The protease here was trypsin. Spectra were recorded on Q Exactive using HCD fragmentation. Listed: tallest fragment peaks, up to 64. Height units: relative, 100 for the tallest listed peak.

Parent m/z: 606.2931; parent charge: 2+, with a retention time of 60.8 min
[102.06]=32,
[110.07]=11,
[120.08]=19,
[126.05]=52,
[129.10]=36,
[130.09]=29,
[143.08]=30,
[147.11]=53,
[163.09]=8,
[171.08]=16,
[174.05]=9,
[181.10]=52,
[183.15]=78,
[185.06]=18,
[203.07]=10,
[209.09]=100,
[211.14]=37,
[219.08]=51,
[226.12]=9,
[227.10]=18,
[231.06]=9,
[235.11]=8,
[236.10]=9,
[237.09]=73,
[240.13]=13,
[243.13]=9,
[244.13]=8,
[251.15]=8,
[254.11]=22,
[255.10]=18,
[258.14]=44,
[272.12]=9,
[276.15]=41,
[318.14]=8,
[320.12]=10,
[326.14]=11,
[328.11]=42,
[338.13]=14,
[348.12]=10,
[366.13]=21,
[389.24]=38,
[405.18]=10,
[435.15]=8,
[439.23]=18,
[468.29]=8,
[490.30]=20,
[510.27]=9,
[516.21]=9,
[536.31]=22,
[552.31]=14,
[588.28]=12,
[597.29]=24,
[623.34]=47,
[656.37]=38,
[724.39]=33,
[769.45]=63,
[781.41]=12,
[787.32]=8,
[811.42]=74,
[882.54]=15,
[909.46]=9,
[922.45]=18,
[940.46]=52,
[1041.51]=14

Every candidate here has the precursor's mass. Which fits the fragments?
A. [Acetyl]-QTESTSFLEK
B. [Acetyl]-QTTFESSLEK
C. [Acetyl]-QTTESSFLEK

Option A. b and y ions matched to peaks: 11 for A, 7 for B and 9 for C.

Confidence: probable
Explained peaks: 147.11 is y1 | 276.15 is y2 | 389.24 is y3 | 536.31 is y4 | 623.34 is y5 | 724.39 is y6 | 811.42 is y7 | 940.46 is y8 | 1041.51 is y9 | 171.08 is b1 | 272.12 is b2 | 129.10 is y1-H2O | 130.09 is y1-NH3 | 258.14 is y2-H2O | 922.45 is y8-H2O | 254.11 is b2-H2O | 255.10 is b2-NH3 | 143.08 is a1 | 244.13 is a2 | 597.29 is precursor-H2O^2 | 102.06 is imm E | 120.08 is imm F